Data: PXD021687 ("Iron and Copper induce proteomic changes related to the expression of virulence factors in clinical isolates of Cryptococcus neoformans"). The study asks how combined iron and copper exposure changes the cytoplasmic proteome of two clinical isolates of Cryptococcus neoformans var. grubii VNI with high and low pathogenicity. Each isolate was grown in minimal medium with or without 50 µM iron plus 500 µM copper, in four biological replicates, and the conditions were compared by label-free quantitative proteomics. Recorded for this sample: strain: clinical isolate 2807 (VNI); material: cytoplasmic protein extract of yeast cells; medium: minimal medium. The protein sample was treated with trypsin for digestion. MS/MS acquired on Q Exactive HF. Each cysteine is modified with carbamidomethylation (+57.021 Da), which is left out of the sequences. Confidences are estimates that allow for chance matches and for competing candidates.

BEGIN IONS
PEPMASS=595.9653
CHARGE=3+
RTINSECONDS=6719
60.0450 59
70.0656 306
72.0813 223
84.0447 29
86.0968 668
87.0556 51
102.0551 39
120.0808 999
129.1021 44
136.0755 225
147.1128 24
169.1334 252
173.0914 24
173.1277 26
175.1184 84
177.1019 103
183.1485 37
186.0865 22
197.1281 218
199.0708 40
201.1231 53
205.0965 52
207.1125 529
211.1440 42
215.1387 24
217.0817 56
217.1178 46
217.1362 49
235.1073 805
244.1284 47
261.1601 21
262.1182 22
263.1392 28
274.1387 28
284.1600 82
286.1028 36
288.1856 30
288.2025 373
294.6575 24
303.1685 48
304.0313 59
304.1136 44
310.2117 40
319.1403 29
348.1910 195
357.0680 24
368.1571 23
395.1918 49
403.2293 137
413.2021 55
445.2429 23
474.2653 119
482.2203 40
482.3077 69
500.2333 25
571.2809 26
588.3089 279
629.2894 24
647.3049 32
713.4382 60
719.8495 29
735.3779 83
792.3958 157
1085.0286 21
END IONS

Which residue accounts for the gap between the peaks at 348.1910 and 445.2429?
Taking the difference yields 97.0519, in agreement with proline (P), residue mass 97.0528.

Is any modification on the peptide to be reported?
Nope.

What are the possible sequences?
AYLPVSESFGFNADLR (firm)

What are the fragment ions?
120.0808: immonium F
235.1073: b2
86.0968: immonium L/I
207.1125: a2
288.2025: y2
70.0656: immonium P
588.3089: y5
169.1334: PV-CO internal
136.0755: immonium Y
72.0813: immonium V
197.1281: PV internal
348.1910: b3
792.3958: y7
403.2293: y3
474.2653: y4
177.1019: FG-CO internal
175.1184: y1
735.3779: y6
284.1600: PVS internal
60.0450: immonium S
217.0817: SE internal
413.2021: PVSE internal
205.0965: FG internal
87.0556: immonium N
304.1136: SES internal
211.1440: LP internal
310.2117: LPV internal
199.0708: SE-H2O internal
102.0551: immonium E
183.1485: LP-CO internal
286.1028: SES-H2O internal
647.3049: PVSESF internal
319.1403: GFN internal
84.0447: immonium E-H2O
719.8495: y13^2
571.2809: y5-NH3
500.2333: PVSES internal
294.6575: y5^2
445.2429: b4
262.1182: FN internal
186.0865: NA internal